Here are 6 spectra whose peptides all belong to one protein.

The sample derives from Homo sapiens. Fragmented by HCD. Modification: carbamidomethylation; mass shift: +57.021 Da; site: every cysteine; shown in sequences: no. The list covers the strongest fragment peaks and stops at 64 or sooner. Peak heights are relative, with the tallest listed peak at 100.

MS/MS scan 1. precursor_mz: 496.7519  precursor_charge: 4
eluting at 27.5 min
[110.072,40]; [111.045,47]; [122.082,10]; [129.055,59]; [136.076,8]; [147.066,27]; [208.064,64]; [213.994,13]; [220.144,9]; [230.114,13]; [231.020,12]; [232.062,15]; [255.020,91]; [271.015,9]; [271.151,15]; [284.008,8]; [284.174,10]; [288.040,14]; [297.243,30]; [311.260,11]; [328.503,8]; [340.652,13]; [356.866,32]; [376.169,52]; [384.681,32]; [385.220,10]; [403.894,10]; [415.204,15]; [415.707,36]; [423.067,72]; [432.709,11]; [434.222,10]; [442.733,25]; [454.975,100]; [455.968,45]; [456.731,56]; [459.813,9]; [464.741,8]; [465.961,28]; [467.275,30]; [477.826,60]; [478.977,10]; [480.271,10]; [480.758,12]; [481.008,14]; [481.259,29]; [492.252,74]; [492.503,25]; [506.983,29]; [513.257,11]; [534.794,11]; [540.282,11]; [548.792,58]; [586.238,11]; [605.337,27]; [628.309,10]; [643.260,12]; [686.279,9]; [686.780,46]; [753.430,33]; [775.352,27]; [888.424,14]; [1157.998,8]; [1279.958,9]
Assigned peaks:
| m/z | ion |
|---|---|
| 284.174 | y(2) |
| 385.220 | y(3) |
| 628.309 | y(5) |
| 775.352 | y(6) |
| 888.424 | y(7) |
| 271.151 | b(2) |
| 467.275 | b(4) |
| 456.731 | b(8)(2+) |
| 492.252 | b(9)(2+) |
| 328.503 | b(9)(3+) |
| 548.792 | b(10)(2+) |
| 605.337 | b(11)(2+) |
| 403.894 | b(11)(3+) |
| 540.282 | b(10)-NH3(2+) |
| 480.758 | precursor-CH4SO(4+) |
| 492.503 | precursor-NH3(4+) |
| 110.072 | imm(H) |
| 481.008 | precursor-CH4SO(4+) isotope |
| 481.259 | precursor-CH4SO(4+) 2nd isotope |
Best match: RNPVHNGHALLM(ox)QDTHK, probability 0.90

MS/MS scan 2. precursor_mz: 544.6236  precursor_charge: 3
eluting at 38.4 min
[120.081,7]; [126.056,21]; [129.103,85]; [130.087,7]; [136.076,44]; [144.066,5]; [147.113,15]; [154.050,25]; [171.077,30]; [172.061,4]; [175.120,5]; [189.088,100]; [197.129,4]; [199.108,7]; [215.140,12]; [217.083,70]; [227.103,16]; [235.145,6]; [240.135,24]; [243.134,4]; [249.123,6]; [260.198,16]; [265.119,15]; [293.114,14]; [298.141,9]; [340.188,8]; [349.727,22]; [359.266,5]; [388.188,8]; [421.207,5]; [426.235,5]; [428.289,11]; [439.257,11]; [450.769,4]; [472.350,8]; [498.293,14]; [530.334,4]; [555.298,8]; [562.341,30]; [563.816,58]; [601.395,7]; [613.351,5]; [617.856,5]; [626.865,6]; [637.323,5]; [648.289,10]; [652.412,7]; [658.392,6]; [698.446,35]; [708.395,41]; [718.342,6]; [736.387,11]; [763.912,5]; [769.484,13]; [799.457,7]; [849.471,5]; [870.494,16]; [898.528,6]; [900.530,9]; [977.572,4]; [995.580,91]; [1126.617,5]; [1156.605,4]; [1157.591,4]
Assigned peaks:
| m/z | ion |
|---|---|
| 147.113 | y(1) |
| 260.198 | y(2) |
| 359.266 | y(3) |
| 472.350 | y(4) |
| 601.395 | y(5) |
| 698.446 | y(6) |
| 349.727 | y(6)(2+) |
| 769.484 | y(7) |
| 898.528 | y(8) |
| 995.580 | y(9) |
| 498.293 | y(9)(2+) |
| 562.341 | y(10)(2+) |
| 626.865 | y(11)(2+) |
| 708.395 | y(12)(2+) |
| 217.083 | b(2) |
| 129.103 | y(1)-H2O |
| 130.087 | y(1)-NH3 |
| 977.572 | y(9)-H2O |
| 617.856 | y(11)-H2O(2+) |
| 763.912 | y(13)-H2O(2+) |
| 189.088 | a(2) |
| 199.108 | internal PE-CO |
| 215.140 | internal EL-CO |
| 227.103 | internal PE |
| 243.134 | internal EL |
| 265.119 | internal EY-CO |
| 293.114 | internal EY |
| 298.141 | internal PEA |
| 340.188 | internal PEL |
| 421.207 | internal YEK |
| 426.235 | internal KPEA |
| 439.257 | internal PELV |
| 637.323 | internal PEAPEL |
| 136.076 | imm(Y) |
Best match: SEYEKPEAPELVLK, probability 0.99

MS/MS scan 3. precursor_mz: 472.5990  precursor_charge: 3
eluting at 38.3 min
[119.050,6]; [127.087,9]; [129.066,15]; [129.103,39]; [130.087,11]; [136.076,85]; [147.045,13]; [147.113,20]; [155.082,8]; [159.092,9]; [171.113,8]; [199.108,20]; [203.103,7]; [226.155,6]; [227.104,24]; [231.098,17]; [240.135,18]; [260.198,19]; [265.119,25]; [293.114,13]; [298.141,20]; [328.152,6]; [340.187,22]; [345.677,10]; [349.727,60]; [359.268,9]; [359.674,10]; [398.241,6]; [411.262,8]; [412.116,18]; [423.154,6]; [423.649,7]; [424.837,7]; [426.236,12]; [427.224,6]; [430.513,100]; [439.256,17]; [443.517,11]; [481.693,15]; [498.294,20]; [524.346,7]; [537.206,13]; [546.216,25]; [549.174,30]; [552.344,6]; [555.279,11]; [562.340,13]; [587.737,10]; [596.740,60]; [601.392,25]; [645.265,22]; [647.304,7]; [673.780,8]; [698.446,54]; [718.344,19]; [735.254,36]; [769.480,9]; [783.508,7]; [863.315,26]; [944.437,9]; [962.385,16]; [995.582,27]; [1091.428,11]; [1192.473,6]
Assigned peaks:
| m/z | ion |
|---|---|
| 147.113 | y(1) |
| 260.198 | y(2) |
| 359.268 | y(3) |
| 601.392 | y(5) |
| 698.446 | y(6) |
| 349.727 | y(6)(2+) |
| 769.480 | y(7) |
| 995.582 | y(9) |
| 498.294 | y(9)(2+) |
| 562.340 | y(10)(2+) |
| 293.114 | b(2) |
| 647.304 | b(5) |
| 718.344 | b(6) |
| 359.674 | b(6)(2+) |
| 944.437 | b(8) |
| 129.103 | y(1)-H2O |
| 130.087 | y(1)-NH3 |
| 265.119 | a(2) |
| 298.141 | internal PEA |
| 340.187 | internal PEL |
| 426.236 | internal KPEA |
| 439.256 | internal PELV |
| 552.344 | internal PELVL |
| 136.076 | imm(Y) |
Best match: YEKPEAPELVLK, probability 0.99

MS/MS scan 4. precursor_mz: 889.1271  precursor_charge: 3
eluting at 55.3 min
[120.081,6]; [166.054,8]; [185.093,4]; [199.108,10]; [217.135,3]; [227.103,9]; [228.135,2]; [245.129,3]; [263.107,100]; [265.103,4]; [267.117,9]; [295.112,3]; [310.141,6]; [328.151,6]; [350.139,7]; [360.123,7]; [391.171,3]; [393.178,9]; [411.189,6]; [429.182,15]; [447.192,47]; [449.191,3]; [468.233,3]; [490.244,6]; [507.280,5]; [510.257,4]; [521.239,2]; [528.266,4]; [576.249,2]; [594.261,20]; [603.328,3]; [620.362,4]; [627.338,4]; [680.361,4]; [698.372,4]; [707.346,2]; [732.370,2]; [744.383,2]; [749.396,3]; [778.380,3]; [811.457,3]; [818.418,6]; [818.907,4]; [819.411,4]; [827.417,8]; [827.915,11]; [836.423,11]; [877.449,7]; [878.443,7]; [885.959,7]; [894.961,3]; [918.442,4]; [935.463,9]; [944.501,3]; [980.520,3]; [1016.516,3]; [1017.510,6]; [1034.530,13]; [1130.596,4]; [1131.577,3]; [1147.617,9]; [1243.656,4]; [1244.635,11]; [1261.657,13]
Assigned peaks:
| m/z | ion |
|---|---|
| 166.054 | y(1) |
| 263.107 | y(2) |
| 350.139 | y(3) |
| 447.192 | y(4) |
| 594.261 | y(5) |
| 707.346 | y(6) |
| 778.380 | y(7) |
| 877.449 | y(8) |
| 749.396 | b(7) |
| 878.443 | b(8) |
| 935.463 | b(9) |
| 468.233 | b(9)(2+) |
| 1034.530 | b(10) |
| 1147.617 | b(11) |
| 1261.657 | b(12) |
| 744.383 | b(14)(2+) |
| 894.961 | b(17)(2+) |
| 944.501 | b(18)(2+) |
| 199.108 | y(2)-CH4SO |
| 429.182 | y(4)-H2O |
| 576.249 | y(5)-H2O |
| 391.171 | b(4)-NH3 |
| 490.244 | b(5)-NH3 |
| 245.129 | b(5)-H2O(2+) |
| 603.328 | b(6)-NH3 |
| 732.370 | b(7)-NH3 |
| 918.442 | b(9)-NH3 |
| 1016.516 | b(10)-H2O |
| 1017.510 | b(10)-NH3 |
| 1130.596 | b(11)-NH3 |
| 1243.656 | b(12)-H2O |
| 1244.635 | b(12)-NH3 |
| 836.423 | b(16)-H2O(2+) |
| 885.959 | b(17)-H2O(2+) |
| 185.093 | internal PS |
| 227.103 | internal PE |
| 228.135 | internal LN |
| 310.141 | internal PET-H2O |
| 328.151 | internal PET |
| 528.266 | internal PETTV |
| 627.338 | internal PETTVV |
| 120.081 | imm(F) |
Best match: QHAAVLEEGVLNPETTVVAIFPSPM(ox), probability 0.99

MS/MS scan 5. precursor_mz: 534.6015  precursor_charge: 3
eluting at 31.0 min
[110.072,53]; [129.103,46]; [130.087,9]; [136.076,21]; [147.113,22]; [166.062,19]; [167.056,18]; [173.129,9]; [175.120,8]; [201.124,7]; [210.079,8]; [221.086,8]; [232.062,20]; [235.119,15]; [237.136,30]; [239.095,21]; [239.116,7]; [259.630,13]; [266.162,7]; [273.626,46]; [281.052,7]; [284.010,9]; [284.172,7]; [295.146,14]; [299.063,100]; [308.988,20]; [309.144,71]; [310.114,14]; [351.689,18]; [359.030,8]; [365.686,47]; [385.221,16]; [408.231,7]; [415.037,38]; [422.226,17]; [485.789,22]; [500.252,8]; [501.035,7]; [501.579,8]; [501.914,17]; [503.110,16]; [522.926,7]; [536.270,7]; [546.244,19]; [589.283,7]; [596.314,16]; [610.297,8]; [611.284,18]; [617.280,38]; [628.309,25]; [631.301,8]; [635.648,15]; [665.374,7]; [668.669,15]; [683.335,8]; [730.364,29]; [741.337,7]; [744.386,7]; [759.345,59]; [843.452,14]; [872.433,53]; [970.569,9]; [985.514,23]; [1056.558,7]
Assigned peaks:
| m/z | ion |
|---|---|
| 147.113 | y(1) |
| 284.172 | y(2) |
| 385.221 | y(3) |
| 500.252 | y(4) |
| 628.309 | y(5) |
| 759.345 | y(6) |
| 872.433 | y(7) |
| 985.514 | y(8) |
| 1056.558 | y(9) |
| 683.335 | y(12)(2+) |
| 501.579 | y(13)(3+) |
| 237.136 | b(2) |
| 546.244 | b(5) |
| 273.626 | b(5)(2+) |
| 617.280 | b(6) |
| 309.144 | b(6)(2+) |
| 730.364 | b(7) |
| 365.686 | b(7)(2+) |
| 843.452 | b(8) |
| 422.226 | b(8)(2+) |
| 129.103 | y(1)-H2O |
| 130.087 | y(1)-NH3 |
| 266.162 | y(2)-H2O |
| 610.297 | y(5)-H2O |
| 611.284 | y(5)-NH3 |
| 741.337 | y(6)-H2O |
| 589.283 | a(6) |
| 239.116 | internal TH |
| 310.114 | internal HN(deam)G |
| 110.072 | imm(H) |
Best match: VHN(deam)GHALLMQDTHK, probability 0.99

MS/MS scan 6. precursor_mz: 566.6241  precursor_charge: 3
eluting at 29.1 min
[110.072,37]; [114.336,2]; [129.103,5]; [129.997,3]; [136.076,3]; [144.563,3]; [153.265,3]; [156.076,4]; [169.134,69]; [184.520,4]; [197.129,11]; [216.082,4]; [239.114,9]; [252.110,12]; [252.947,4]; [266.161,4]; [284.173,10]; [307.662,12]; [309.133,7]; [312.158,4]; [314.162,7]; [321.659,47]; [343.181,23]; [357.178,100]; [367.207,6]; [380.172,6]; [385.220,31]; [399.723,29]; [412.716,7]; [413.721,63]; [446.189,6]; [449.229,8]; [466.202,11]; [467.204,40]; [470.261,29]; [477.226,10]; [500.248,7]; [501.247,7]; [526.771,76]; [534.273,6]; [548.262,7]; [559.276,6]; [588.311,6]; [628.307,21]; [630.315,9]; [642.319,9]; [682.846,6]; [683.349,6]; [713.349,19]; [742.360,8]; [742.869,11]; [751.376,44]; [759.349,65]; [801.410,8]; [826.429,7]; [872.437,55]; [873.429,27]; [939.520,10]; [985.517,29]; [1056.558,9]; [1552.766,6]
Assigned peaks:
| m/z | ion |
|---|---|
| 284.173 | y(2) |
| 385.220 | y(3) |
| 500.248 | y(4) |
| 628.307 | y(5) |
| 759.349 | y(6) |
| 380.172 | y(6)(2+) |
| 872.437 | y(7) |
| 985.517 | y(8) |
| 1056.558 | y(9) |
| 682.846 | y(12)(2+) |
| 751.376 | y(13)(2+) |
| 501.247 | y(13)(3+) |
| 534.273 | y(14)(3+) |
| 197.129 | b(2) |
| 642.319 | b(6) |
| 321.659 | b(6)(2+) |
| 713.349 | b(7) |
| 357.178 | b(7)(2+) |
| 826.429 | b(8) |
| 413.721 | b(8)(2+) |
| 939.520 | b(9) |
| 470.261 | b(9)(2+) |
| 129.103 | y(1)-H2O |
| 266.161 | y(2)-H2O |
| 367.207 | y(3)-H2O |
| 588.311 | y(10)-H2O(2+) |
| 742.360 | y(13)-H2O(2+) |
| 742.869 | y(13)-NH3(2+) |
| 526.771 | b(10)-H2O(2+) |
| 169.134 | a(2) |
| 239.114 | internal TH |
| 252.110 | internal HN |
| 309.133 | internal HNG |
| 446.189 | internal HNGH |
| 110.072 | imm(H) |
| 683.349 | y(12)(2+) isotope |
Best match: PVHNGHALLMQDTHK, probability 0.99

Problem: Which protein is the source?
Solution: Bifunctional 3'-phosphoadenosine 5'-phosphosulfate synthase 1 (PAPSS1, O43252).

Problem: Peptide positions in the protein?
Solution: SEYEKPEAPELVLK (190-203), YEKPEAPELVLK (192-203), RNPVHNGHALLMQDTHK (421-437), PVHNGHALLMQDTHK (423-437), VHNGHALLMQDTHK (424-437), QHAAVLEEGVLNPETTVVAIFPSPM (471-495).

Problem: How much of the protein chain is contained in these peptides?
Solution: 56 of 624 residues (9%).